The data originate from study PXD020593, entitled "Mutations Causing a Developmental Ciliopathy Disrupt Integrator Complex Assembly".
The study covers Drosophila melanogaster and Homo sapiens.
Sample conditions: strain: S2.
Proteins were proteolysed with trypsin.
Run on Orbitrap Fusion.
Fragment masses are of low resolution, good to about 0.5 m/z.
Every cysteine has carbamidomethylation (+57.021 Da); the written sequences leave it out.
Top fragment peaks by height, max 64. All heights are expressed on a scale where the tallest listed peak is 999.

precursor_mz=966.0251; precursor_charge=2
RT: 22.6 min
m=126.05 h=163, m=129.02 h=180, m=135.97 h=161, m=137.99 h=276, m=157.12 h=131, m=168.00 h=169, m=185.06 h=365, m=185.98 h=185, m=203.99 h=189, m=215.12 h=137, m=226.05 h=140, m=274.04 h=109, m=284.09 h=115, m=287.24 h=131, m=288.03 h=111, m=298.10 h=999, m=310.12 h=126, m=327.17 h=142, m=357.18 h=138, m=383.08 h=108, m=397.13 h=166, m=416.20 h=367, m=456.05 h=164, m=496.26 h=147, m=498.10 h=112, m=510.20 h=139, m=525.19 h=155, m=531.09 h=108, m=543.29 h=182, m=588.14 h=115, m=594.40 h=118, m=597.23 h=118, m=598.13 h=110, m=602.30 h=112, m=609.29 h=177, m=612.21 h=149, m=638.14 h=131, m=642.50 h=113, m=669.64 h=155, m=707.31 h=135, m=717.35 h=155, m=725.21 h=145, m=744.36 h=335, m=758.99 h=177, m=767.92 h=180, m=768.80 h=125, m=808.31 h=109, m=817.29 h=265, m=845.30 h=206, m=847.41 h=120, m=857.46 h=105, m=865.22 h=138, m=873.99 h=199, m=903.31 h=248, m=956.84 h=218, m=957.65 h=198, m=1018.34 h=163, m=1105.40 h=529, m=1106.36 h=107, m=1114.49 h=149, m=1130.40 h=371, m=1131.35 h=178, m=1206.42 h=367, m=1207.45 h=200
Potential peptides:
1) AILVTNLTSDATEADLRK (confident)
Calculated mass: 1930.0371 Da
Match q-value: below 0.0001
From protein: DNA-binding protein modulo (mod, P13469)
Protein positions: 421-438
Protein's organism: Drosophila melanogaster
Observed mass: 1930.036 Da
Fragment ions: 129.02 y1-H2O, 185.06 b2, 298.10 b3, 397.13 b4, 416.20 y3, 498.10 b5, 531.09 y4, 602.30 y5, 612.21 b6, 707.31 b7-H2O, 717.35 y13(2+), 725.21 b7, 767.92 y14(2+), 808.31 b8-H2O or y15-H2O(2+), 817.29 y15(2+), 873.99 y16(2+), 903.31 y8, 956.84 precursor-H2O(2+), 1018.34 y9, 1105.40 y10, 1106.36 y10+i, 1206.42 y11, 1207.45 y11+i